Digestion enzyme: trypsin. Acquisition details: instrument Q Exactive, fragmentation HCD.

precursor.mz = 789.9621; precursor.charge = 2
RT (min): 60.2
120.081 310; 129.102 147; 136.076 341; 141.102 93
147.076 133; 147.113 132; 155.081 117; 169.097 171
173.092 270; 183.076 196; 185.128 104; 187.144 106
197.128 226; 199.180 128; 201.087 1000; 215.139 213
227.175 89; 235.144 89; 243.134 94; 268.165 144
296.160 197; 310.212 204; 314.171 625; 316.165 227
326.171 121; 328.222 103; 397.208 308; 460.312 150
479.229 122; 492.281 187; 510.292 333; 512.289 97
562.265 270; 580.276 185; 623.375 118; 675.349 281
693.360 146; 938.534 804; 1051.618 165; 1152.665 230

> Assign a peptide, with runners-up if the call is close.
EALLTLPAFYTIVK (99%)

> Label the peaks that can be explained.
147.113	y1 +K
460.312	y4 +TIV
623.375	y5 +Y
938.534	y8 +PAF
1051.618	y9 +L
1152.665	y10 +T
201.087	b2 +EA
314.171	b3 +L
129.102	y1-H2O
183.076	b2-H2O
296.160	b3-H2O
510.292	b5-H2O
173.092	a2
141.102	internal-PA-CO
169.097	internal-PA
185.128	internal-AL
187.144	internal-LT-CO
197.128	internal-LT-H2O
199.180	internal-LL-CO
215.139	internal-LT
227.175	internal-LL
310.212	internal-LLT-H2O
316.165	internal-PAF
328.222	internal-LLT
479.229	internal-PAFY
580.276	internal-PAFYT
693.360	internal-PAFYTI
120.081	F immonium
136.076	Y immonium

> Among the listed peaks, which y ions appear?
y1, y4, y5, y8, y9 and y10.

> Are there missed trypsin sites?
None were missed.

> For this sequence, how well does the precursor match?
The theoretical value, m/z 789.9607, yields a relative error of +1.8 ppm.